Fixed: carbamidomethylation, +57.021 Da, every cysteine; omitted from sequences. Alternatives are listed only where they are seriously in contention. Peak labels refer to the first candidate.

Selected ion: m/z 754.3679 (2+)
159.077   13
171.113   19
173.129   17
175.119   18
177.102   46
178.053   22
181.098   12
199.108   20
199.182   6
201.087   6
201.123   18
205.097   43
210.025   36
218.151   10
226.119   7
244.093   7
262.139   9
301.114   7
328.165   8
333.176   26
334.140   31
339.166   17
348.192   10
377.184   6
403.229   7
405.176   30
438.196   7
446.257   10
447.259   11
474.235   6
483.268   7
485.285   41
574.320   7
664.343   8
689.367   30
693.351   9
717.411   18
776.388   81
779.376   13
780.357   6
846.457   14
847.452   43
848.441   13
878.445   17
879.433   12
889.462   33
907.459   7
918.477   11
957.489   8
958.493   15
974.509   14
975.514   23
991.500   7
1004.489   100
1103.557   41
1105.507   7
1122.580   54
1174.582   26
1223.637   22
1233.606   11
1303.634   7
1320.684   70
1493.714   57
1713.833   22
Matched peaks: y1 +R 175.119, y8 974.509, y10 +EA 1174.582, y11 +E 1303.634, b2 +FG 205.097, b3 +E 334.140, b9^2 474.235, y8-NH3 957.489, a2 177.102
First choice: FGEEASRAVAEWR, probability 85%; or another sequence or form, probability 15%
Modified residues: none | Chemical formula: C66H98N20O21 | Theoretical neutral mass: 1506.7215 Da | Cleavages seen: 5 of 12 | From protein: CBM20 domain-containing protein (CHLRE_12g492750v5, A0A2K3D1W5) | Species: Chlamydomonas reinhardtii | Residues the ladder does not order: F1-G2, E4-A5, S6-V9, A10-W12

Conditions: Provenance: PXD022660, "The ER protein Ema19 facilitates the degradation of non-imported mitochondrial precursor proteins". The study covers Chlamydomonas reinhardtii and Saccharomyces cerevisiae. Sample conditions: material: cell lysate; medium: full medium with 2% glucose; extract: GFP-Trap co-immunoprecipitation, on-bead tryptic digest. The proteins were cleaved with trypsin. Acquisition instrument: Q Exactive HF. Fragments with a clear isotope pattern were recalculated as singly charged ions.